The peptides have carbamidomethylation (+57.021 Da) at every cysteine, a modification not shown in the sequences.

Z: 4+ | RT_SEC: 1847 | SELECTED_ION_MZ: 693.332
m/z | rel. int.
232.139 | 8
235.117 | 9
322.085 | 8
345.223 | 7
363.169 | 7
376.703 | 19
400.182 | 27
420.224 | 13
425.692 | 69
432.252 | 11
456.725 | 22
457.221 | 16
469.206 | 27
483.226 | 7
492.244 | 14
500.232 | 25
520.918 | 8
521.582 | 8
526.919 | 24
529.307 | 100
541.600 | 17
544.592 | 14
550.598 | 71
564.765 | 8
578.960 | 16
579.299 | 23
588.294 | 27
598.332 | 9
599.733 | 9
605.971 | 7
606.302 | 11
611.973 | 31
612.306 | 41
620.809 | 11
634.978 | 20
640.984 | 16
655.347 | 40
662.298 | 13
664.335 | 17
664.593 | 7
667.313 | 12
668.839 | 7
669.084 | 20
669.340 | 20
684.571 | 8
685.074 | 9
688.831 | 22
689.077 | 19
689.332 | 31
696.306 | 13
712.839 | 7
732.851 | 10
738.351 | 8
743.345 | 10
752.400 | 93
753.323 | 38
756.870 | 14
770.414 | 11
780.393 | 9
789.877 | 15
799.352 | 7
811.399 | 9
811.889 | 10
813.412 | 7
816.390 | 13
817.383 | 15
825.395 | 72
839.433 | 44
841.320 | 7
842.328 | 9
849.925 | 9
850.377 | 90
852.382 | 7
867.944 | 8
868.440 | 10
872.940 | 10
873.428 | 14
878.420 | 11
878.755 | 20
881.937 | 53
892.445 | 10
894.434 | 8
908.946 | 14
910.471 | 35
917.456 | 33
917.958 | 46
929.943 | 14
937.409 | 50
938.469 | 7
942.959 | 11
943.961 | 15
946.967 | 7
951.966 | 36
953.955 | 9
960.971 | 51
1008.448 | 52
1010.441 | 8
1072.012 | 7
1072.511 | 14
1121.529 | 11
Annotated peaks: 232.139 y2 | 345.223 y3 | 432.252 y4 | 529.307 y5 | 696.306 y6 | 753.323 y7 | 850.377 y8 | 425.692 y8(2+) | 937.409 y9 | 469.206 y9(2+) | 1008.448 y10 | 1121.529 y11 | 929.943 y19(2+) | 1072.012 y22(2+) | 878.420 y27(3+) | 235.117 b2 | 500.232 b5 | 799.352 b8 | 400.182 b8(2+) | 456.725 b9(2+) | 492.244 b10(2+) | 620.809 b13(2+) | 689.332 b14(2+) | 732.851 b15(2+) | 789.877 b16(2+) | 526.919 b16(3+) | 825.395 b17(2+) | 550.598 b17(3+) | 881.937 b18(2+) | 588.294 b18(3+) | 917.456 b19(2+) | 611.973 b19(3+) | 960.971 b20(2+) | 640.984 b20(3+) | 598.332 y6-H3PO4 | 655.347 y7-H3PO4 | 752.400 y8-H3PO4 | 376.703 y8-H3PO4(2+) | 839.433 y9-H3PO4 | 420.224 y9-H3PO4(2+) | 910.471 y10-H3PO4 | 816.390 b17-H2O(2+) | 872.940 b18-H2O(2+) | 873.428 b18-NH3(2+) | 908.946 b19-NH3(2+) | 951.966 b20-H2O(2+) | 1072.511 b23-H3PO4(2+) | 668.839 prec-H3PO4(4+) | 688.831 prec-H2O(4+) | 689.077 prec-NH3(4+) | 612.306 b19(3+) isotope | 669.084 prec-H3PO4(4+) isotope | 669.340 prec-H3PO4(4+) 2nd isotope | 878.755 y27(3+) isotope | 917.958 b19(2+) isotope
Peptide: HPGAHQGNLASGLHSNAIASPGS[Phospho]PSLGR
Certainty: 0.99
Modified residues: phosphorylation on S23 | Formula: C113H181N40O40P | Calculated mass: 2769.3096 Da | Intensity explained: 77% | Backbone bonds with an ion: 21 of 27 | Order taken from the database: G3-H5, G7-N8, S11-L13, G27-R28

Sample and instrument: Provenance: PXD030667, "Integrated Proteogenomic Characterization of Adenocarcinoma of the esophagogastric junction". Sample source (organism): Homo sapiens. The protease used was trypsin. Data acquired on autoflex.